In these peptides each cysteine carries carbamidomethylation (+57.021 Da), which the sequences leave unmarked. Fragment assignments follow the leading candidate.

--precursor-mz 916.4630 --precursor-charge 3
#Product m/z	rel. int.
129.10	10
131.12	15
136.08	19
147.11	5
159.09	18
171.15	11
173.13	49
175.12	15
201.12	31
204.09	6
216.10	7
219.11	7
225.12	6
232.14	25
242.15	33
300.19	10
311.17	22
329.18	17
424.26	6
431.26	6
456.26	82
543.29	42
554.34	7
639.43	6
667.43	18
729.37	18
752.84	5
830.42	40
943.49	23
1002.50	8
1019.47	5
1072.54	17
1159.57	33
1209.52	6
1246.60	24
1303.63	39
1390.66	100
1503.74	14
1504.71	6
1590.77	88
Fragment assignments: 175.12: y1 +R, 456.26: y4 +PPS, 543.29: y5 +S, 729.37: y6 +W, 830.42: y7 +T, 943.49: y8 +I, 1072.54: y9 +E, 1159.57: y10 +S, 1246.60: y11 +S, 1303.63: y12 +G, 1390.66: y13 +S, 1503.74: y14 +L, 1590.77: y15 +S, 173.13: int(SL-CO), 201.12: int(SL), 216.10: int(QS), 242.15: int(LQ), 311.17: int(LQS-H2O), 329.18: int(LQS), 159.09: Imm-W
Call: AAAENM(+15.99)IAKLQSLSGSSEITWSPPSR - almost certain, 99%
Formula: C117H191N33O41S | Theoretical neutral mass: 2746.3596 Da | Mass error: +2.8 ppm | Intensity explained: 79% | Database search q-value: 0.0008 | Species: Danio rerio | Order not fixed by the main ion series: A1-Q11, P23-S25

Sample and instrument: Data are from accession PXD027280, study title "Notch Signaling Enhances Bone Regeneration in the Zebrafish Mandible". Sample species: Danio rerio. Experimental condition: material: regenerating mandible tissue. The enzyme used for digestion was trypsin. Instrument = Q Exactive HF. Where isotope peaks gave a fragment's charge, it was converted to its singly charged m/z.